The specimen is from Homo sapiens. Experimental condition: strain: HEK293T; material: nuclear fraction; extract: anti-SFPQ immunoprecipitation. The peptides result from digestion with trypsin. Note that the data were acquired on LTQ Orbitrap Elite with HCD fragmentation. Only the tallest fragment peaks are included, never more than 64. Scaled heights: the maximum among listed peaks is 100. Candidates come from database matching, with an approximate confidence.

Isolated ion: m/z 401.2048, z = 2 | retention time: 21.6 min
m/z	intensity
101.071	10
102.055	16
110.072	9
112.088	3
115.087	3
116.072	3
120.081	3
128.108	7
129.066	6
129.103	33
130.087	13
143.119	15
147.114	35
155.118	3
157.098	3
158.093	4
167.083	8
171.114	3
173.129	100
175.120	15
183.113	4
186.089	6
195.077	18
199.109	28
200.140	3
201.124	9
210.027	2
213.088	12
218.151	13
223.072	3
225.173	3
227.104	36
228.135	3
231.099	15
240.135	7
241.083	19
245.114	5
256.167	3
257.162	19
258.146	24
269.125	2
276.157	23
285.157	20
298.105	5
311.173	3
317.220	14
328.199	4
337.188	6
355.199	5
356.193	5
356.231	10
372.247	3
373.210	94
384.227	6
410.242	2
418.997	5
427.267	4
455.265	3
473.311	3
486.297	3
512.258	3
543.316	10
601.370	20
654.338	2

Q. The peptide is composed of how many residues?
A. Residue count: 7.

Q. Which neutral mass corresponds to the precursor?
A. The m/z less the proton mass (1.00728), all multiplied by 2, is 800.395 Da.

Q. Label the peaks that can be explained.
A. y1 = 147.11, y2 = 276.16, y3 = 373.21, y4 = 486.30, y5 = 543.32, y1-H2O = 129.10, y1-NH3 = 130.09, y2-H2O = 258.15, y3-H2O = 355.20, b2-H2O = 241.08, b3-H2O = 298.11, a1 = 102.06, a2 = 231.10

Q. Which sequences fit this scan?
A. {"EEGLPEK": 0.99}

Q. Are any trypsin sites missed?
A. The peptide contains none.

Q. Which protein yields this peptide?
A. Non-POU domain-containing octamer-binding protein (NONO, Q15233), residues 233 to 239.

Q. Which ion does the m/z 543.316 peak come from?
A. m/z 543.316: y5, the last 5 residues (GLPEK), charge 1+.